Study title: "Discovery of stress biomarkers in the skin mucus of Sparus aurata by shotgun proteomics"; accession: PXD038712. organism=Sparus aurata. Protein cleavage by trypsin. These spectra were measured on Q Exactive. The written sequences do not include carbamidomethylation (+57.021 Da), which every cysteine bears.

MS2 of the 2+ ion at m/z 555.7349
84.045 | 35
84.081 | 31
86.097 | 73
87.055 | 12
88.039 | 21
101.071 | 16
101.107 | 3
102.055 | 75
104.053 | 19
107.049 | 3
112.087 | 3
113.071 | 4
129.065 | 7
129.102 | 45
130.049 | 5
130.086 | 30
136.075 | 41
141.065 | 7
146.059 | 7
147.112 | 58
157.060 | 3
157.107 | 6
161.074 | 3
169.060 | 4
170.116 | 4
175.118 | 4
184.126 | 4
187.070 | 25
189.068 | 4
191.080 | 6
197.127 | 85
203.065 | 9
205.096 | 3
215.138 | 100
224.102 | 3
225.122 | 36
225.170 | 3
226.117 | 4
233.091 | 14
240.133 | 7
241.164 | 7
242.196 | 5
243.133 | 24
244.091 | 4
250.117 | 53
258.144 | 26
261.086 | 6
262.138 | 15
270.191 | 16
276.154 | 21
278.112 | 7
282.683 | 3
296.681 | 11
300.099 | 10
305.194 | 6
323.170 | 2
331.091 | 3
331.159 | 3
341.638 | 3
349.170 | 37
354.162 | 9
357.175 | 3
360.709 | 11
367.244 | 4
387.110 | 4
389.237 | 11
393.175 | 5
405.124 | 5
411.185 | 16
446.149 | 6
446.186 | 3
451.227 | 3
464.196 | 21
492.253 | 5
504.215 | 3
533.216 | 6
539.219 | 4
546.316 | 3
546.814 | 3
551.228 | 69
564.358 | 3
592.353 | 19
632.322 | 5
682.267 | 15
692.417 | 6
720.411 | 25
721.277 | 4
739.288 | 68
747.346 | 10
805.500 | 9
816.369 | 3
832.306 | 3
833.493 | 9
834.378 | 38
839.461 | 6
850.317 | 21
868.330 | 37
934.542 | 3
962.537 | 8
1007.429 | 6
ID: ELEGMSDSDK
Certainty: firm, 99%
Modifications: none
Elemental formula: C43H71N11O21S
Calculated monoisotopic mass: 1109.4547 Da
Mass error: +0.5 ppm
Explained intensity: 59%
Backbone bonds with an ion: 8 of 9
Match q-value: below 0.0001
Source protein: Desmoplakin b (LOC115591463, A0A671W225)
Taxon: Sparus aurata
Measured neutral mass: 1109.455 Da
Ion assignments: 84.05 Imm-E-H2O; 84.08 Imm-K-NH3; 86.10 Imm-L/I; 88.04 Imm-D; 101.11 Imm-K; 102.06 a1; 104.05 Imm-M; 129.10 y1-H2O; 130.09 y1-NH3; 147.11 y1; 161.07 internal GM-CO; 169.06 internal EG-H2O; 187.07 internal EG; 189.07 internal GM; 203.07 internal SD; 215.14 a2; 225.12 b2-H2O; 243.13 b2; 262.14 y2; 331.16 y3-H2O; 341.64 y6^2+; 349.17 y3; 354.16 b3-H2O; 405.12 internal SDSD; 411.19 b4-H2O; 446.19 y4-H2O; 464.20 y4; 533.22 y5-H2O; 551.23 y5; 682.27 y6; 721.28 y7-H2O; 739.29 y7; 850.32 y8-H2O; 868.33 y8
Another precursor seems to contribute: RLPPQQIEK, 2+, precursor 554.83. Ions: 270.19 b2; 276.15 y2; 367.24 b3; 389.24 y3; 592.35 b5; 720.41 b6; 833.49 b7; 839.46 y7; 962.54 b8